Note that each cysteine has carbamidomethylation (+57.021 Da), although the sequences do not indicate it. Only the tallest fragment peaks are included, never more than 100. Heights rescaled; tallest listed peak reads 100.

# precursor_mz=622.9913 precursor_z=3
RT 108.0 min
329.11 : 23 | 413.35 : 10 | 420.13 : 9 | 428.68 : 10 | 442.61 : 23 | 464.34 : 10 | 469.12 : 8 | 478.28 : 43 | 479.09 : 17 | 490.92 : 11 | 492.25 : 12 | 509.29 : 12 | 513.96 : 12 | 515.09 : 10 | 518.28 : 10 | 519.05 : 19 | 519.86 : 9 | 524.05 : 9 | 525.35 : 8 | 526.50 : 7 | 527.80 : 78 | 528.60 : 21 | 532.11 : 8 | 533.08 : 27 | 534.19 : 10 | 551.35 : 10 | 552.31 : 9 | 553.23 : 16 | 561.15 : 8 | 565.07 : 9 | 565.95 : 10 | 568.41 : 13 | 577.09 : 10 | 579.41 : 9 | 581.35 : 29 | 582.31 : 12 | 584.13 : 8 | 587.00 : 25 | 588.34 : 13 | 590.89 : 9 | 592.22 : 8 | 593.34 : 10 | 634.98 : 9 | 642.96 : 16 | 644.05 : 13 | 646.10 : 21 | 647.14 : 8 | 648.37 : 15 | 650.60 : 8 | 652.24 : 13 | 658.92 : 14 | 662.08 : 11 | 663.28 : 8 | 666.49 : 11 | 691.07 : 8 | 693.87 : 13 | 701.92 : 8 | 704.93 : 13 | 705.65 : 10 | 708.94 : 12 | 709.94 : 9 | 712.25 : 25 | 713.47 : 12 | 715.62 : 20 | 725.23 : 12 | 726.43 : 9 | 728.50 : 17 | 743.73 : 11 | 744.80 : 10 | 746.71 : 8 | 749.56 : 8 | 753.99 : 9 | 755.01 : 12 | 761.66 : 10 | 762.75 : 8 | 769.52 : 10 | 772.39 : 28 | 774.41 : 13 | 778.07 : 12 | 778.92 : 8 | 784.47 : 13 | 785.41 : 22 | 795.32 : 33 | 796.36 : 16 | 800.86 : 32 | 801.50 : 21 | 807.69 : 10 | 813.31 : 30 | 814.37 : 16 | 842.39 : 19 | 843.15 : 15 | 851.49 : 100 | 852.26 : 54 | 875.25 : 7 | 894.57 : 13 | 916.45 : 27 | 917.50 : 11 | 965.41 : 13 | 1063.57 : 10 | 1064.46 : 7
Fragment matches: b17++ 851.49, b10++ 527.80, b9++ 478.28, y8-H2O 795.32, b16++ 800.86, y8 813.31, b15++ 772.39, b7 785.41, b13++ 715.62, y8-H2O 13C 796.36, y8 13C 814.37, b12++ 658.92, y6 551.35
Plausible peptides:
  DKKNDAIVAVFDLGGGTF 0.99
Error: -0.1 ppm
Explained intensity: 28%
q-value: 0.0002

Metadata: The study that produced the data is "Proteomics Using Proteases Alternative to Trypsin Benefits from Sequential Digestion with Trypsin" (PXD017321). The sample was sourced from Schizosaccharomyces pombe OY26. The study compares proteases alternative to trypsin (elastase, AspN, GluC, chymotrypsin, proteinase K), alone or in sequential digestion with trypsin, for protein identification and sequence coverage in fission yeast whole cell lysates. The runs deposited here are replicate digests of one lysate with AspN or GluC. The sample: strain: oy26; material: whole cell lysate; extract: in-gel digest with AspN. Peptides were produced with Asp-N as the protease. Acquisition details: instrument LTQ Orbitrap Elite, fragmentation CID. The fragment scans are low resolution (about ±0.5 m/z).